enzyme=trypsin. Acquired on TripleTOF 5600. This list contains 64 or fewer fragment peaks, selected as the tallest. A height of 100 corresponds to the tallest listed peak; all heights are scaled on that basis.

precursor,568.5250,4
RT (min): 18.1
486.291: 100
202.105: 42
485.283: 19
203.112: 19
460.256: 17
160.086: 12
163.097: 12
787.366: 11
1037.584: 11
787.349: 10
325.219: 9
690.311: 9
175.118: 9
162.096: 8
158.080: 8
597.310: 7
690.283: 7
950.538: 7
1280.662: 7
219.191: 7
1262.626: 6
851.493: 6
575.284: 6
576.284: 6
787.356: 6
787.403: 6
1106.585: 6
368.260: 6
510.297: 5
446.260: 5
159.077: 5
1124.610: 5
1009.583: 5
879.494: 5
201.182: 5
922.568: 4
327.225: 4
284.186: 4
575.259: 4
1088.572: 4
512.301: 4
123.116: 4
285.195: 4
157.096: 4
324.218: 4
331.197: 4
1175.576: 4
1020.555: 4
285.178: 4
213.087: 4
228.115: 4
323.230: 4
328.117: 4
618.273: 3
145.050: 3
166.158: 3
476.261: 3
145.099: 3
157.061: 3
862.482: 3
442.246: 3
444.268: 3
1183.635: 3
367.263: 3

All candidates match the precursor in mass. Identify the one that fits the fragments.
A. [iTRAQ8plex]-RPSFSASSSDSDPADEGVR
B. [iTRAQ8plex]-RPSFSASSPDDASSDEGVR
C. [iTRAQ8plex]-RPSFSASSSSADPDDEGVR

C, peptide [iTRAQ8plex]-RPSFSASSSSADPDDEGVR. Matches among the b and y ions: 7 for A, 7 for B and 9 for C.

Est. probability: 99%
Assigned peaks: {"175.12": "y1", "442.25": "y4-H2O", "460.26": "y4", "510.30": "b7-H2O^2", "575.28": "y5", "597.31": "b9-H2O^2", "690.31": "y6", "787.36": "y7", "862.48": "b5-NH3", "879.49": "b5", "950.54": "b6", "1009.58": "a7", "1020.56": "b7-NH3", "1037.58": "b7", "1106.59": "b8-H2O", "1124.61": "b8", "1280.66": "b10-H2O"}